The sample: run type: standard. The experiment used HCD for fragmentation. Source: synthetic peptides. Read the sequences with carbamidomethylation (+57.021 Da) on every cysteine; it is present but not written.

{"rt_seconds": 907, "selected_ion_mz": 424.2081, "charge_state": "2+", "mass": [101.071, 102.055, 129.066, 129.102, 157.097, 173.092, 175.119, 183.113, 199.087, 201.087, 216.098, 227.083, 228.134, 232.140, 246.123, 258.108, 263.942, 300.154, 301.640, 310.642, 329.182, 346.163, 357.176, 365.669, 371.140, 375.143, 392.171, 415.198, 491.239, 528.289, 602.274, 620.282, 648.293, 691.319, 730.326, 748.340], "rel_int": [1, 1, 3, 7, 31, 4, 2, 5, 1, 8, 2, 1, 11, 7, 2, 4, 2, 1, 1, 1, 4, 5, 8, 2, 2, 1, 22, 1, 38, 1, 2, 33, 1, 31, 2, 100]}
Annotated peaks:
y1 +R: 175.119
y2 +G: 232.140
y3 +C: 392.171
y4 +V: 491.239
y4++: 246.123
y5 +E: 620.282
y5++: 310.642
y6 +A: 691.319
y6++: 346.163
y7 +G: 748.340
b2 +VG: 157.097
b3 +A: 228.134
b4 +E: 357.176
y3-NH3: 375.143
y5-H2O: 602.274
y5-H2O++: 301.640
y7-H2O: 730.326
y7-H2O++: 365.669
a2: 129.102
a4: 329.182
parent-H2O++: 415.198
GA-CO internal: 101.071
GA internal: 129.066
AE-CO internal: 173.092
AE internal: 201.087
GAE internal: 258.108
AEV internal: 300.154
Imm-E: 102.055
Interpretation: VGAEVCGR
Match probability: 0.99
Calculated monoisotopic mass: 846.4018 Da
Error: -0.2 ppm
Cleavages seen: 7 of 7
Measured neutral mass: 846.402 Da
Order not shown by the fragments: none